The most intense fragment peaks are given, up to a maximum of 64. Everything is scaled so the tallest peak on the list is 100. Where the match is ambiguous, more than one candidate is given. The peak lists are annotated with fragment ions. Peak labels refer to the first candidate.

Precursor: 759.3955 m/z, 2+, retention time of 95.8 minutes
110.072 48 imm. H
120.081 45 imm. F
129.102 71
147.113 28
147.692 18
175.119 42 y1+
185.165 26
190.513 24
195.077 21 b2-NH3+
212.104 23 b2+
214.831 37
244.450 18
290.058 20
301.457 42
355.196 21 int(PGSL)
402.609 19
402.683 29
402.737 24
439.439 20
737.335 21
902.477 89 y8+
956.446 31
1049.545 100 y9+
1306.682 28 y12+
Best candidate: NPGSLFGYSVALHR
Est. probability: 90%
Theoretical neutral mass: 1516.7787 Da
Error: -1.5 ppm
Explained intensity: 49%
Bonds covered: 4 of 13
Neutral mass: 1516.776 Da
Residues the ladder does not order: N1-P2, G3-L5, G7-H13

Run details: Origin (species): Sus scrofa domesticus. Enzyme: trypsin. Which instrument and fragmentation? Q Exactive HF and HCD.